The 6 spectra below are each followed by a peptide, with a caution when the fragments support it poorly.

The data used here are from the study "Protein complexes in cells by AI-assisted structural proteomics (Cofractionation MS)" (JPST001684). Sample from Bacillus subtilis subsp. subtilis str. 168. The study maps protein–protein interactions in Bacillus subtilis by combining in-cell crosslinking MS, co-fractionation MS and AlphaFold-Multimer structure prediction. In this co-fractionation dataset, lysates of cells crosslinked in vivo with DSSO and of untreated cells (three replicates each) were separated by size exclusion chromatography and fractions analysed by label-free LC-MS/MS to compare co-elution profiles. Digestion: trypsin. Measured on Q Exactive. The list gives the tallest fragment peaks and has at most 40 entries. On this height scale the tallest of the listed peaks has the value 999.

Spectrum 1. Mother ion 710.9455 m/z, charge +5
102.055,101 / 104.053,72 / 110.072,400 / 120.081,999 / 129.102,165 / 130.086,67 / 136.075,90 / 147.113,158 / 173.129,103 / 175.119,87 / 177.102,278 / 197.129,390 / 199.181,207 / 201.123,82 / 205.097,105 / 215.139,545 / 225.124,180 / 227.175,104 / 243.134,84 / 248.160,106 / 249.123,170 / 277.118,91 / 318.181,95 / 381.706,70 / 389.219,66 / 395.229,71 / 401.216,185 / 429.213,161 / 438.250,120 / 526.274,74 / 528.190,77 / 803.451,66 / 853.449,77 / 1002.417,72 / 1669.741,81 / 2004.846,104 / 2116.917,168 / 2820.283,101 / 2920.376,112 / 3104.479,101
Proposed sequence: ELGFLAVHGFLHLLGYDHMTKEEEEEMFTK
Estimated confidence: 90%
Formula: C162H240N38O48S2 | Matched intensity: 74% | Taxon: Bacillus subtilis
Explained peaks:
102.055,a(1)
104.053,imm(M)
110.072,imm(H)
120.081,imm(F)
129.102,y(1)-H2O
130.086,y(1)-NH3
136.075,imm(Y)
147.113,y(1)
177.102,GF-CO internal
199.181,LL-CO internal
205.097,GF internal
215.139,a(2)
225.124,b(2)-H2O
227.175,LL internal
243.134,b(2)
248.160,y(2)
249.123,FT internal
318.181,LGF internal
389.219,GFLA internal
395.229,y(3)
429.213,b(4)-H2O
526.274,y(4)
1002.417,y(16) 2+
2116.917,y(17)
2920.376,y(24)
3104.479,y(26)

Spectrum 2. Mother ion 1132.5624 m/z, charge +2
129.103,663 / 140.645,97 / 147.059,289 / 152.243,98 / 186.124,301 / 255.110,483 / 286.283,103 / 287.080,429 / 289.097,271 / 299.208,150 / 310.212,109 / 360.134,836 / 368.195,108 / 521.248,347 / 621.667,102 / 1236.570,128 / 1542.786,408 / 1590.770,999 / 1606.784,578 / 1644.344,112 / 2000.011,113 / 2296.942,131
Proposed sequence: C[+71.0371]NALGKPVITATQM[+15.9949]LDSMQR
Estimated confidence: 60%
Also possible: something unlisted (40%)
Explained peaks:
147.059,a(1)
289.097,b(2)
299.208,LGK internal
310.212,PVI internal
360.134,b(3)
521.248,y(4)
1542.786,y(14)-CH4SO
1606.784,y(14)

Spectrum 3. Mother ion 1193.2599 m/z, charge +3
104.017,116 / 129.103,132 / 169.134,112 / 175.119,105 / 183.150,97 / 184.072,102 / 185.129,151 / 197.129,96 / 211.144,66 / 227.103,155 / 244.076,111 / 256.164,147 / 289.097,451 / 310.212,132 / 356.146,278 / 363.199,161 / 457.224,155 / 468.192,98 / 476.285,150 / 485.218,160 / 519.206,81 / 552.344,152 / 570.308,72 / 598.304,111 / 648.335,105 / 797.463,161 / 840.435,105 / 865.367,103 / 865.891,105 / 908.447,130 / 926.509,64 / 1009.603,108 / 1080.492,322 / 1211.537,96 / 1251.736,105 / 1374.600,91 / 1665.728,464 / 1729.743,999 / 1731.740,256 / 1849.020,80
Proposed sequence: C[+71.0371]NPVLLEPIMKVEVVIPEEYMGDIM[+15.9949]GDITSR
Estimated confidence: 90%
Taxon: Bacillus subtilis
Explained peaks:
169.134,PV-CO internal
175.119,y(1)
183.150,PI-CO internal
197.129,PV internal
211.144,PI internal
227.103,EP internal
289.097,b(2)
310.212,PVL internal
356.146,PEE internal
363.199,y(3)
457.224,a(4)
468.192,b(4)-NH3
476.285,y(4)
485.218,b(4)
519.206,PEEY internal
570.308,a(5)
598.304,b(5)
648.335,y(6)
840.435,b(7)
865.367,y(15) 2+
908.447,y(8)
1080.492,y(10)
1211.537,y(11)
1374.600,y(12)
1729.743,y(15)
1849.020,b(16)

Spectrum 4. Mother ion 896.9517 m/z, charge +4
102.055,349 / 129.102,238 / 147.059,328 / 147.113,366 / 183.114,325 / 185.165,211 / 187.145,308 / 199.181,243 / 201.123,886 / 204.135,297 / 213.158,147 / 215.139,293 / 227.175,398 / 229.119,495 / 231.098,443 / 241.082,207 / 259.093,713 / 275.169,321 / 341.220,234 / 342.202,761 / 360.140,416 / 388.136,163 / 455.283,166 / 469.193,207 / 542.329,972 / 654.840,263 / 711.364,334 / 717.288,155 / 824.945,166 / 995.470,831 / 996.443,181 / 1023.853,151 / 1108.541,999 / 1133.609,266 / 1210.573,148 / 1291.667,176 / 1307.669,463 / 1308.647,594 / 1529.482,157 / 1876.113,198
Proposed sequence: DLC[+71.0371]LQHDVLTEEELDIILNPYEM[+15.9949]TKPGIAGK
Estimated confidence: 90%
Taxon: Bacillus subtilis
Explained peaks:
102.055,imm(E)
129.102,y(1)-H2O
147.113,y(1)
185.165,VL-CO internal
187.145,LT-CO internal
199.181,II-CO internal
201.123,a(2)
204.135,y(2)
213.158,VL internal
215.139,LT internal
227.175,II internal
229.119,b(2)
231.098,TE internal
241.082,EE-H2O internal
259.093,EE internal
275.169,y(3)
341.220,ILN internal
342.202,LDI internal
360.140,TEE internal
388.136,EEE internal
542.329,y(6)
711.364,y(13) 2+
995.470,b(8)
1023.853,y(27) 3+
1108.541,b(9)
1307.669,y(12)

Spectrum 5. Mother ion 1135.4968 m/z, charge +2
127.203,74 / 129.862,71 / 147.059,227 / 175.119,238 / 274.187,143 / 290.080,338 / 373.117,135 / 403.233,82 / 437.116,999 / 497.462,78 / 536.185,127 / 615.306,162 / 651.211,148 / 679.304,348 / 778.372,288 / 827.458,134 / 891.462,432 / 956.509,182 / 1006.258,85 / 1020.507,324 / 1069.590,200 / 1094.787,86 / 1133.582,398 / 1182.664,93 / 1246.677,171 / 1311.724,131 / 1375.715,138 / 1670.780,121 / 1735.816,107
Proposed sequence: C[+71.0371]DM[+15.9949]VDDEELLELVEM[+15.9949]EVR
Estimated confidence: 90%
Taxon: Bacillus subtilis
Explained peaks:
147.059,a(1)
175.119,y(1)
274.187,y(2)
290.080,b(2)
373.117,b(3)-CH4SO
403.233,y(3)
437.116,b(3)
536.185,b(4)
615.306,y(5)-CH4SO
651.211,b(5)
679.304,y(5)
778.372,y(6)
827.458,y(7)-CH4SO
891.462,y(7)
956.509,y(8)-CH4SO
1020.507,y(8)
1069.590,y(9)-CH4SO
1133.582,y(9)
1246.677,y(10)
1375.715,y(11)

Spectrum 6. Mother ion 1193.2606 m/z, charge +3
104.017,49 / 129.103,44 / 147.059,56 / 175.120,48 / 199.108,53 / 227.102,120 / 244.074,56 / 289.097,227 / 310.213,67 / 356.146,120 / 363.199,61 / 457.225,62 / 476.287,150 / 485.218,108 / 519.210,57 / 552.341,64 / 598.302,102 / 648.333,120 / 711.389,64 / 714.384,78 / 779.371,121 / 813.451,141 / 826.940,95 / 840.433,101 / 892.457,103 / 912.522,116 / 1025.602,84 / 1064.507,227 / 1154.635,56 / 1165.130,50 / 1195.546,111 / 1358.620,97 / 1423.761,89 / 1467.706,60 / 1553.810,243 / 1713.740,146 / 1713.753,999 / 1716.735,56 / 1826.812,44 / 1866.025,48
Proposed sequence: C[+71.0371]NPVLLEPIM[+15.9949]KVEVVIPEEYMGDIMGDITSR
Estimated confidence: 90%
Taxon: Bacillus subtilis
Explained peaks:
147.059,a(1)
175.120,y(1)
199.108,EP-CO internal
227.102,EP internal
289.097,b(2)
310.213,PVL internal
356.146,PEE internal
363.199,y(3)
457.225,a(4)
476.287,y(4)
485.218,b(4)
519.210,PEEY internal
552.341,PVLLE internal
598.302,b(5)
648.333,y(6)
711.389,b(6)
714.384,PIM[+15.9949]KVE internal
779.371,y(7)
826.940,b(14) 2+
840.433,b(7)
892.457,y(8)
1064.507,y(10)
1195.546,y(11)
1358.620,y(12)
1553.810,b(13)
1713.740,y(15)
1826.812,y(16)